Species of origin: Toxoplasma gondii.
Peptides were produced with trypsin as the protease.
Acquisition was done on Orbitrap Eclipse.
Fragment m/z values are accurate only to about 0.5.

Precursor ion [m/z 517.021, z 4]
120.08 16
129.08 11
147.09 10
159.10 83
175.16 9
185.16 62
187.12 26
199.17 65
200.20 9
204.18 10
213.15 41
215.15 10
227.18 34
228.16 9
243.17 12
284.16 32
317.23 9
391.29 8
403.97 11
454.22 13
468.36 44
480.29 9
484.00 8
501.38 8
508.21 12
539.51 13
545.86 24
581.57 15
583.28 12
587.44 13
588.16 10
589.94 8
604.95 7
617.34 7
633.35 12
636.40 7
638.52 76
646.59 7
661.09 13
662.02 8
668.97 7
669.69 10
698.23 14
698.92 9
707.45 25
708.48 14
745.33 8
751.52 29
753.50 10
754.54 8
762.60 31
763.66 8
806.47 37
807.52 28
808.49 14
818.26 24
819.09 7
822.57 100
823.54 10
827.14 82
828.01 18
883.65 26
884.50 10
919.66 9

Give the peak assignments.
{"147.09": "y_1 +K", "204.18": "y_2 +G", "317.23": "y_3 +L", "480.29": "y_4 +Y", "617.34": "y_5 +H", "501.38": "y_8²⁺ +RID", "633.35": "y_10²⁺ +TY", "698.23": "y_11²⁺ +E", "762.60": "y_12²⁺ +E", "827.14": "y_13²⁺ +E", "883.65": "y_14²⁺ +L", "187.12": "b_2 +SV", "129.08": "y_1-H2O", "159.10": "a_2"}

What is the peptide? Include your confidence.
1. SVLLEEETYRIDHYLGK [very strong, 99%]

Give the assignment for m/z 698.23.
The ion y_11²⁺ gives the peak at m/z 698.23; it corresponds to the last 11 residues (ETYRIDHYLGK), charge 2+.

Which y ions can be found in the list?
y1, y2, y3, y4, y5, y8, y10, y11, y12, y13 and y14.

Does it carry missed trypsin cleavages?
Yes: after R10 (1 in all).

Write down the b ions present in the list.
b2.